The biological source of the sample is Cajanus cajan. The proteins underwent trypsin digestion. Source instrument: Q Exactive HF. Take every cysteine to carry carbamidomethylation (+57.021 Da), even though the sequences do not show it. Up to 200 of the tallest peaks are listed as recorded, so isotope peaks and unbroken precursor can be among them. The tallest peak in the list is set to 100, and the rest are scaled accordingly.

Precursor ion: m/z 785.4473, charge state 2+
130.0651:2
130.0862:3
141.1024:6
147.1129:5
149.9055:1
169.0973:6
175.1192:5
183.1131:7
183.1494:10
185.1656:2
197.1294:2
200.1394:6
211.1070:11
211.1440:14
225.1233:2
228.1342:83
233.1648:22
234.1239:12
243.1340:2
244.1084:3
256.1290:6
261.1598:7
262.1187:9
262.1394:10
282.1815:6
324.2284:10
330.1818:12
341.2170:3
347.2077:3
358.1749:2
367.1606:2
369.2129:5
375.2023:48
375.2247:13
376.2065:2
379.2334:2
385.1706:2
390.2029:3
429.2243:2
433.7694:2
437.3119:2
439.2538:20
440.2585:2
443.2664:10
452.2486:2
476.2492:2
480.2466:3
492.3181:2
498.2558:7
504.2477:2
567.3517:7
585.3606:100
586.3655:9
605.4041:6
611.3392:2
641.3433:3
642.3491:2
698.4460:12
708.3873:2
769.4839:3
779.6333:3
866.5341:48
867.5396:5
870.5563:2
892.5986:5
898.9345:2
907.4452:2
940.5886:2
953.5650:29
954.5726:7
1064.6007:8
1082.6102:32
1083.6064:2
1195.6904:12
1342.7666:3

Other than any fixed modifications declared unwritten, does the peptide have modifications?
Negative.

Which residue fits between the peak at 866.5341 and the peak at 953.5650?
The distance between the peaks is 87.0309, which fits the residue mass of serine (S), 87.0320.

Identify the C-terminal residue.
The residue is lysine (K).

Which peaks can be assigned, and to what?
147.1129: y1 +K
262.1394: y2 +D
375.2247: y3 +L
585.3606: y5 +PI
698.4460: y6 +L
769.4839: y7 +A
866.5341: y8 +P
433.7694: y8^2+
953.5650: y9 +S
1082.6102: y10 +E
1342.7666: y12 +FI
228.1342: b2 +IN
375.2023: b3 +F
130.0862: y1-NH3
567.3517: y5-H2O
1064.6007: y10-H2O
211.1070: b2-NH3
358.1749: b3-NH3
200.1394: a2
347.2077: a3
141.1024: int. PA-CO
169.0973: int. PA
183.1494: int. LP-CO
211.1440: int. LP
225.1233: int. IE-H2O
233.1648: int. FI-CO
234.1239: int. NF-CO
243.1340: int. IE
256.1290: int. SPA
261.1598: int. FI
262.1187: int. NF
282.1815: int. PAL
324.2284: int. LPI
369.2129: int. SPAL
379.2334: int. PALP
385.1706: int. ESPA
390.2029: int. FIE
437.3119: int. LPIL
439.2538: int. PILD
492.3181: int. PALPI
504.2477: int. NFIE
605.4041: int. PALPIL
376.2065: b3 isotope
440.2585: int. PILD isotope
586.3655: y5 isotope
867.5396: y8 isotope
954.5726: y9 isotope
1083.6064: y10 isotope

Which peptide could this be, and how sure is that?
INFIESPALPILDK (99%)

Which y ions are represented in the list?
y1, y2, y3, y5, y6, y7, y8, y9, y10 and y12.

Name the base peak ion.
The annotation at m/z 585.3606 is y5, which stands for the last 5 residues (PILDK), charge 1+.

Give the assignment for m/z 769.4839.
Ion: y7. m/z: 769.4839. Corresponds to the last 7 residues (ALPILDK), charge 1+.